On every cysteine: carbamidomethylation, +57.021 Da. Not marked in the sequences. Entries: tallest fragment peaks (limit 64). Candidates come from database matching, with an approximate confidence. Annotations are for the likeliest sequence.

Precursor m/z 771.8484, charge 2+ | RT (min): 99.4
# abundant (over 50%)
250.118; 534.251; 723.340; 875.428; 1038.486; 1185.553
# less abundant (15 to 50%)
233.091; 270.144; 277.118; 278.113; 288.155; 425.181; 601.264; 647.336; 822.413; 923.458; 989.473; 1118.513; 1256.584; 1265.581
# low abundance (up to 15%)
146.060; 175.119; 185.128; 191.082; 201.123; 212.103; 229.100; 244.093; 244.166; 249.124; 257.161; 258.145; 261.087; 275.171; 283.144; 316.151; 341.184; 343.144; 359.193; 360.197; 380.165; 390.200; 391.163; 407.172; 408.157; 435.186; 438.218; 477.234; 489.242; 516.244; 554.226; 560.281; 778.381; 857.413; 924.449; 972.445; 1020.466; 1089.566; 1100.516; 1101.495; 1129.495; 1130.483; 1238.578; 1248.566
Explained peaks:
212.10 NP internal
229.10 PM internal
244.09 EN internal
249.12 FE-CO internal
250.12 a2
257.16 y2-H2O
258.15 y2-NH3
261.09 b2-NH3
275.17 y2
277.12 FE internal
278.11 b2
343.14 NPM internal
390.20 y3
391.16 FEN internal
407.17 b3-H2O
408.16 b3-NH3
425.18 b3
438.22 y8++
477.23 y4
516.24 y5-H2O
534.25 y5
554.23 b4
601.26 PMIGSD internal
647.34 y6
778.38 y7
857.41 y8-H2O
875.43 y8
972.45 y9-NH3
989.47 y9
1101.50 y10-NH3
1118.51 y10
1248.57 y11-NH3
1265.58 y11
Assignment: NYFENPMIGSDQK
Probability correct: 0.99
Alternative assignments: n/a
Calculated mass: 1541.6820 Da
Cleavages seen: 10 of 12
Source protein: ATP synthase subunit delta (atpH, Q6MGM4)
Position in protein: 46-58
Measured neutral mass: 1541.682 Da
Probable second peptide in the scan: SSLAFDTVYAEGQR [z=2] - y1 175.12, b3 288.16, b4 359.19, y3 360.20, y4 489.24, y5 560.28, y6 723.34, y7 822.41, y8 923.46, y9 1038.49, y10 1185.55, y11 1256.58

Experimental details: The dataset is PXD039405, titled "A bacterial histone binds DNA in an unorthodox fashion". Sample details: organism: Bdellovibrio bacteriovorus; material: cells; extract: whole cell extract; method: Q Exactive, HCD, 120 min gradient. Proteins were subjected to digestion with trypsin. Dissociation method: HCD.